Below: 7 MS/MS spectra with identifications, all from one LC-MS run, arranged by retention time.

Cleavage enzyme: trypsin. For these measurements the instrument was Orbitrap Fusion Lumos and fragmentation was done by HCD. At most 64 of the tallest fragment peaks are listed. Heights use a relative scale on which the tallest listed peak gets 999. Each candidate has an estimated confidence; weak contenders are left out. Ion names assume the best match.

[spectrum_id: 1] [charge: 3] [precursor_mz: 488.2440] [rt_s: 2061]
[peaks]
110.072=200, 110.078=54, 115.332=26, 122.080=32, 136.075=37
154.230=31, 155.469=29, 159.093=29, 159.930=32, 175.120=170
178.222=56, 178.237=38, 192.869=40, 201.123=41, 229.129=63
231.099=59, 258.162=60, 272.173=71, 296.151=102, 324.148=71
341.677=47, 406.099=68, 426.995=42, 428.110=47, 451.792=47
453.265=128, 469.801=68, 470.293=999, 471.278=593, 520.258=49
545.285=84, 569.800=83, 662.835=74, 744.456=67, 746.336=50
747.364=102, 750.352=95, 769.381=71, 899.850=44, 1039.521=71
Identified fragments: y1+ 175.120, y2+ 272.173, y4+ 545.285, y5++ 341.677, y6+ 769.381, y9+ 1039.521, y9++ 520.258, y10++ 569.800, y11++ 662.835, b2+ 324.148, a2+ 296.151, imm(H) 110.072, imm(W) 159.093
Rank 1: HWVAAQSHC[Carbamidomethyl]LPR as its M+1 isotope
Assignment confidence: 90%
Matched intensity: 28%

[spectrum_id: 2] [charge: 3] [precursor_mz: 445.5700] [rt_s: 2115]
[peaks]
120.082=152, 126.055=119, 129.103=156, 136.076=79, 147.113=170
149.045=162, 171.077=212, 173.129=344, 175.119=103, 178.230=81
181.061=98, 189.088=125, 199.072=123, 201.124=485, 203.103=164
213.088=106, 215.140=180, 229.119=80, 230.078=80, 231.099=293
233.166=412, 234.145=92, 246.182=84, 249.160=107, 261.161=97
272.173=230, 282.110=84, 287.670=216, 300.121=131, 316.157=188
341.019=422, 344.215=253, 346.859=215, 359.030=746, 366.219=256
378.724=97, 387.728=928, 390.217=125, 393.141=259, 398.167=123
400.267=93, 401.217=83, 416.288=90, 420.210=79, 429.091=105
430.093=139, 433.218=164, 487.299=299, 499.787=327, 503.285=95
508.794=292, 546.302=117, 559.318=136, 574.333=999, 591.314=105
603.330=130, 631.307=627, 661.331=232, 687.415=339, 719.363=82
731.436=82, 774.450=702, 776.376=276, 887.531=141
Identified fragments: y1+ 175.119, y2+ 272.173, y3+ 400.267, y4+ 487.299, y5+ 574.333, y5++ 287.670, y6+ 687.415, y6++ 344.215, y7+ 774.450, y7++ 387.728, y8+ 887.531, y9++ 508.794, y10++ 559.318, y7-H2O++ 378.724, y9-H2O++ 499.787, b2-H2O+ 199.072, b3-H2O+ 300.121, a2+ 189.088
Rank 1: ESTEISLSSKPR as its M+1 isotope
Assignment confidence: 90%
Matched intensity: 39%

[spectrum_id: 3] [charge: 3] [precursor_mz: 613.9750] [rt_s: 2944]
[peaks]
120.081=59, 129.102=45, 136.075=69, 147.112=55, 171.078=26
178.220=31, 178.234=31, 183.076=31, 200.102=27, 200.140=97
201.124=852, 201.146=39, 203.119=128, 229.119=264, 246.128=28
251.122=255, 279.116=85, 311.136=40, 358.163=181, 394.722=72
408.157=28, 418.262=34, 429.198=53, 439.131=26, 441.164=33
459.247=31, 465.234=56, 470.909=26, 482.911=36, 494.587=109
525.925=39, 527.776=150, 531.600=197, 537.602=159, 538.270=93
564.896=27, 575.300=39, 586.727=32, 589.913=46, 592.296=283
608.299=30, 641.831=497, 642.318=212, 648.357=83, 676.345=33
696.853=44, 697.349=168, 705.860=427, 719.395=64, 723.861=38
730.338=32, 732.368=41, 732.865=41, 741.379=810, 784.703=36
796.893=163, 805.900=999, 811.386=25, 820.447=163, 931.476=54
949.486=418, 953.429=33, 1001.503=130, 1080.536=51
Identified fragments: y7++ 394.722, y8++ 459.247, y9++ 527.776, y10++ 592.296, y11++ 641.831, y12++ 705.860, y13++ 741.379, y13+++ 494.587, y14++ 805.900, y14+++ 537.602, y15+++ 575.300, b2+ 229.119, b3+ 358.163, b4+ 429.198, y12-H2O++ 696.853, y12-NH3++ 697.349, y13-H2O++ 732.368, y13-NH3++ 732.865, y14-H2O++ 796.893, a2+ 201.124, int. AQ 200.102
Rank 1: DIEAQVEHEGLRETGR as its M+1 isotope
Assignment confidence: 99%
Matched intensity: 64%

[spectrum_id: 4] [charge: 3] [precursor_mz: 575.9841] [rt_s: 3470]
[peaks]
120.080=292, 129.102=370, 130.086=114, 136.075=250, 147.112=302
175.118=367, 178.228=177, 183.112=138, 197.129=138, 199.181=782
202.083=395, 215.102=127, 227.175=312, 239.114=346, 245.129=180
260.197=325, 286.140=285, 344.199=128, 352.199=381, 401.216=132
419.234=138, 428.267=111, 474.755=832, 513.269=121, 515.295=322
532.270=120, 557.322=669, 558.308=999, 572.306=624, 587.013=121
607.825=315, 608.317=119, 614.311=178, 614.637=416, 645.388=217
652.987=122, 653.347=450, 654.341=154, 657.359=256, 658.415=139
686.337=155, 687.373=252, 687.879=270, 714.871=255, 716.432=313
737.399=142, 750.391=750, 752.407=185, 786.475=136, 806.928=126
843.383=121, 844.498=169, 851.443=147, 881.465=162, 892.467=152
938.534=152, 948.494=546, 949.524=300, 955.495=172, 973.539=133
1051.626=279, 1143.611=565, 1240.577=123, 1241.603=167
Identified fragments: y1+ 147.112, y6+ 645.388, y7+ 716.432, y8+ 844.498, y9+ 973.539, y13++ 687.373, b2+ 239.114, b3+ 352.199, b6+ 653.347, b7+ 752.407, b8+ 881.465, y1-H2O+ 129.102, y1-NH3+ 130.086, b10-NH3++ 532.270, imm(F) 120.080, y13++ iso1 687.879
Rank 1: THLPGFVEQADALKAK as its M+1 isotope
Assignment confidence: 99%
Matched intensity: 23%

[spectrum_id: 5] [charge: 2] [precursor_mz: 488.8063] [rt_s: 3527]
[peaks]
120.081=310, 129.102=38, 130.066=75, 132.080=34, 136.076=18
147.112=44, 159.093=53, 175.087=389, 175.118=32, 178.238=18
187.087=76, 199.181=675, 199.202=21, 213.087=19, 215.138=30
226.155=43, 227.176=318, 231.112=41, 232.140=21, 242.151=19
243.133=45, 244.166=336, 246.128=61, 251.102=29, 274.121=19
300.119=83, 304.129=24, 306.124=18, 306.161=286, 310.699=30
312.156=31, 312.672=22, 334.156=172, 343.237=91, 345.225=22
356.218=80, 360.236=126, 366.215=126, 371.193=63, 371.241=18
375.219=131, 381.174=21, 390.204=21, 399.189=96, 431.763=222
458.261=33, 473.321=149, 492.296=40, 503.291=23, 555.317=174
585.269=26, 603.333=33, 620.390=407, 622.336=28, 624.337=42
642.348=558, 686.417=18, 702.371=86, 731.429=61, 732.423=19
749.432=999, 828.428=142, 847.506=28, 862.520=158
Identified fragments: y1+ 147.112, y3+ 360.236, y4+ 473.321, y5+ 620.390, y5++ 310.699, y6+ 749.432, y6++ 375.219, y7+ 862.520, y7++ 431.763, b2+ 227.176, b3+ 356.218, b4+ 503.291, y1-H2O+ 129.102, y6-H2O+ 731.429, y6-H2O++ 366.215, a2+ 199.181, int. LE-CO 215.138, int. LE 243.133, int. LEF 390.204, imm(F) 120.081
Rank 1: LLEFLGRK as its M+1 isotope
Assignment confidence: 99%
Matched intensity: 53%

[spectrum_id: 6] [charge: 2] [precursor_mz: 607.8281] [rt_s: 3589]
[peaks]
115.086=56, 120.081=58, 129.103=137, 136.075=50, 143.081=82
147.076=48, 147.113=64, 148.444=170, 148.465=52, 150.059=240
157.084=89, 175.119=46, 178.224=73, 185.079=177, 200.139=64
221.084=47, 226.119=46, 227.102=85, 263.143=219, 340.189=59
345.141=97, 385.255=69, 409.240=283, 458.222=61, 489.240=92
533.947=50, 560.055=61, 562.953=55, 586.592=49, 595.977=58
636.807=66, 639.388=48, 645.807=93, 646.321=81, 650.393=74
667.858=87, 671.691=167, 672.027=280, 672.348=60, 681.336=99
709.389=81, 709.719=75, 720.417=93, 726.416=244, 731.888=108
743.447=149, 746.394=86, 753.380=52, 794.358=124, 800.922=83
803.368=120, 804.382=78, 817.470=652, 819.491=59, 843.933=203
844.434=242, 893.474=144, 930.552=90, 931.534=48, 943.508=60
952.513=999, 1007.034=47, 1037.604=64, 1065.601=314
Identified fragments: y1+ 150.059, y2+ 263.143, y4+ 489.240, b2+ 200.139, b6+ 639.388, b7+ 726.416, b9+ 952.513, b10+ 1065.601, b7-NH3+ 709.389, a10+ 1037.604, int. PEL 340.189
Rank 1: KAPQLTSPELM
Assignment confidence: 99%
Matched intensity: 30%

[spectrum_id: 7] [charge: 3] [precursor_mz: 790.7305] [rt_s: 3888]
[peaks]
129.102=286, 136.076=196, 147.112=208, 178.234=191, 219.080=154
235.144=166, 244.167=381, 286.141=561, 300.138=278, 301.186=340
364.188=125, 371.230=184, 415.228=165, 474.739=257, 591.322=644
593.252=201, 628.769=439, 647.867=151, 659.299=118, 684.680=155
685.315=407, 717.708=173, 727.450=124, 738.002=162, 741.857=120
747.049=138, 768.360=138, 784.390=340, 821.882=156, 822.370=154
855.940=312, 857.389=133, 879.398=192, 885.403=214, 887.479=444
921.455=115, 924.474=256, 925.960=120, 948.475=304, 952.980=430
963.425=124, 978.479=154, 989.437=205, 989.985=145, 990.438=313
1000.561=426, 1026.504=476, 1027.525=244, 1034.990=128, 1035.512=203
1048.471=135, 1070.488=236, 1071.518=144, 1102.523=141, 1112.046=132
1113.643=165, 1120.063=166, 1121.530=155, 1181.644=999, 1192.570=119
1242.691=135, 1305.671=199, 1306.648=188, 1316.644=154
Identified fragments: y1+ 147.112, y3+ 301.186, y4+ 415.228, y7+ 727.450, y8+ 887.479, y9+ 1000.561, y10+ 1113.643, y17++ 855.940, y18++ 924.474, y19++ 952.980, y20++ 1026.504, y20+++ 684.680, y21+++ 717.708, b2+ 219.080, b6+ 659.299, b12++ 593.252, b13++ 628.769, b14++ 685.315, b15++ 741.857, b16++ 821.882, b17++ 857.389, b20++ 1034.990, b22++ 1112.046, y1-H2O+ 129.102, b3-H2O+ 300.138, p-H2O+++ 784.390
Rank 1: MSVFGHSMGGHGALIC[Carbamidomethyl]ALKNPGK as its M+1 isotope
Assignment confidence: 99%
Matched intensity: 43%